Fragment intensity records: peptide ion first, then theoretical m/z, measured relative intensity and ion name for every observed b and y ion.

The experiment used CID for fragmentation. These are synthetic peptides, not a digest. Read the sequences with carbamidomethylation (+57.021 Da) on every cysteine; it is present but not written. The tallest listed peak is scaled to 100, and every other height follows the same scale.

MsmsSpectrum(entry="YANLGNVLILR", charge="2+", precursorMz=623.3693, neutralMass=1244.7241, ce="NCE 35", peaks=[(235.108, 6, "b2"), (288.203, 18, "y2"), (349.151, 21, "b3"), (401.287, 32, "y3"), (462.235, 20, "b4"), (506.319, 20, "y9 2+"), (514.371, 32, "y4"), (519.256, 6, "b5"), (541.838, 4, "y10 2+"), (613.440, 16, "y5"), (633.299, 2, "b6"), (727.482, 15, "y6"), (732.367, 8, "b7"), (784.504, 100, "y7"), (845.452, 7, "b8"), (897.588, 17, "y8"), (958.536, 9, "b9"), (1011.631, 25, "y9"), (1071.620, 7, "b10"), (1082.668, 2, "y10")])

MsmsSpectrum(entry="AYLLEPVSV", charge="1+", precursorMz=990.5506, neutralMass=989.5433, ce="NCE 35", peaks=[(348.192, 2, "b3"), (401.239, 45, "y4"), (461.276, 2, "b4"), (530.282, 12, "y5"), (590.318, 22, "b5"), (643.366, 6, "y6"), (687.371, 3, "b6"), (756.450, 7, "y7"), (786.440, 38, "b7"), (873.472, 100, "b8"), (919.513, 2, "y8")])

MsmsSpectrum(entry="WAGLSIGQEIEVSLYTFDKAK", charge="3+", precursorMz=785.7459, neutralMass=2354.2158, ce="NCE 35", peaks=[(258.124, 4, "b2"), (315.145, 6, "b3"), (346.245, 1, "y3"), (428.229, 4, "b4"), (515.261, 2, "b5"), (628.345, 3, "b6"), (685.367, 1, "b7"), (709.388, 1, "y6"), (771.906, 2, "y13 2+"), (835.935, 7, "y14 2+"), (864.446, 27, "y15 2+"), (872.451, 2, "y7"), (920.988, 27, "y16 2+"), (964.504, 77, "y17 2+"), (1021.046, 12, "y18 2+"), (1049.557, 100, "y19 2+"), (1055.552, 1, "b10"), (1072.567, 3, "y9"), (1085.076, 18, "y20 2+"), (1105.062, 2, "b20 2+")])